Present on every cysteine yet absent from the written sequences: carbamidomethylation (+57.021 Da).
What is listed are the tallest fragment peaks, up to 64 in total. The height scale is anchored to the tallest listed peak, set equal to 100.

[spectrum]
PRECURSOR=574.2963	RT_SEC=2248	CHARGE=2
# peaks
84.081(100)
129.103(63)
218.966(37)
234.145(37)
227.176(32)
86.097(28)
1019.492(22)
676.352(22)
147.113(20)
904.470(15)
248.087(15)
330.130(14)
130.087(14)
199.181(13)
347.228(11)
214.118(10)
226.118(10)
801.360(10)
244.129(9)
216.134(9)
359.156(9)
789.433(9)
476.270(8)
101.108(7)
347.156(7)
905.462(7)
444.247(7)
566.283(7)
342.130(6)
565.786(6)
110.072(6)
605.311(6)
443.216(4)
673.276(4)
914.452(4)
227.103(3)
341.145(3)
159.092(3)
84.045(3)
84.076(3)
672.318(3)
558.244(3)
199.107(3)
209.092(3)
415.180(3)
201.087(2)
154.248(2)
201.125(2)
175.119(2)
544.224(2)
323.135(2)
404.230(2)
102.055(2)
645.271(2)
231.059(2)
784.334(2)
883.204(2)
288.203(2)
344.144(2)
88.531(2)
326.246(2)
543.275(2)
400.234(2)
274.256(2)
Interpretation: KDDIAEEISK
Confidence: 99%
Mods: none | Chemical formula: C48H82N12O20 | Cleavages seen: 9 of 9 | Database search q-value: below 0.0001 | Source protein: SD17909p (Cnx99A, Q86P47) | Location: 167-176 | Protein's organism: Drosophila melanogaster | Measured neutral mass: 1146.578 Da
Identified fragments: 84.081: K-NH3 immonium | 129.103: y1-H2O | 234.145: y2 | 86.097: L/I immonium | 1019.492: y9 | 676.352: y6 | 147.113: y1 | 904.470: y8 | 330.130: internal AEE | 130.087: y1-NH3 | 347.228: y3 | 226.118: b2-H2O | 801.360: b7 | 244.129: b2 | 216.134: a2 | 359.156: b3 | 789.433: y7 | 476.270: y4 | 101.108: a1 | 566.283: p-NH3++ M+1 | 342.130: b3-NH3 | 565.786: p-NH3++ | 605.311: y5 | 443.216: internal IAEE | 914.452: b8 | 227.103: b2-NH3 | 341.145: b3-H2O | 84.045: E-H2O immonium | 672.318: b6 | 415.180: internal DDIA | 201.087: internal AE | 201.125: internal IS | 102.055: E immonium | 231.059: internal DD | 784.334: b7-NH3 | 344.144: internal DDI | 543.275: b5

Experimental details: In terms of species, the sample is from Drosophila melanogaster. Sample conditions: material: flight muscle. Enzyme: trypsin. Which instrument and fragmentation? Q Exactive HF and HCD.